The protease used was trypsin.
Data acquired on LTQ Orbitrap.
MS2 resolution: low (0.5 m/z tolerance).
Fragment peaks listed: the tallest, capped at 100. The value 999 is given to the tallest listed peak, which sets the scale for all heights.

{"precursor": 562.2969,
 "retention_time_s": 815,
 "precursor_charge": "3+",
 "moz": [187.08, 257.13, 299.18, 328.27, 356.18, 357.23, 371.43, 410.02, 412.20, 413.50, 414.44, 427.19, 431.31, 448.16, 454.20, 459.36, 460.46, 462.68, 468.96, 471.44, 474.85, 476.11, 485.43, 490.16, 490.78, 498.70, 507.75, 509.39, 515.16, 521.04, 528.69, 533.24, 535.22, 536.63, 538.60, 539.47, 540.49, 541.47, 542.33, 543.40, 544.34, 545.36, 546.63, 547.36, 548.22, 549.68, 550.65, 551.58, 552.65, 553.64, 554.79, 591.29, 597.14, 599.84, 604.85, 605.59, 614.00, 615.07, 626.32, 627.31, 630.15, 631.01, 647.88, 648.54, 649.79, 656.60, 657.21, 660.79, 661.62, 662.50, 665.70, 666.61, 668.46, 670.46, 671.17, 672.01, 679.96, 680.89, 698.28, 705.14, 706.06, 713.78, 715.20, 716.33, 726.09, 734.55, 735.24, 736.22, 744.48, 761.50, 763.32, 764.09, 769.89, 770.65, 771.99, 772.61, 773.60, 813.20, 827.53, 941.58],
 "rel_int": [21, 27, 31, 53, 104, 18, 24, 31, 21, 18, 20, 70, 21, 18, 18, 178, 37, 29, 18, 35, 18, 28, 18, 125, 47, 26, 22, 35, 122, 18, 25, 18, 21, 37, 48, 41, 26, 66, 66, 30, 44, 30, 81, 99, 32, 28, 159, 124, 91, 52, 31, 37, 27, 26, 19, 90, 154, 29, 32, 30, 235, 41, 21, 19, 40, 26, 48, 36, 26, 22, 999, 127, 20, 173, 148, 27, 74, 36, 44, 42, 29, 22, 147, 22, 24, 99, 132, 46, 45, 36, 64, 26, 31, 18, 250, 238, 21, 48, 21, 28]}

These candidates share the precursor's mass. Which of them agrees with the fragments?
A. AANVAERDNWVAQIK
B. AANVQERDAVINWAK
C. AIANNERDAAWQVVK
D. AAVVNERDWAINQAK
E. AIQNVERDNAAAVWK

A fits best. The counts of b and y ions that match are 17 for A, 9 for B, 4 for C, 7 for D and 5 for E.

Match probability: 0.99
What each peak is: b3 at 257.13; b4 at 356.18; b4 M+1 at 357.23; b5 at 427.19; y4 at 459.36; y4 M+1 at 460.46; y13+++ at 515.16; b11++ at 614.00; y10++ at 630.15; y11++ at 665.70; y12++ at 715.20; y6 at 744.48; y13++ at 771.99; b8 at 827.53; b9 at 941.58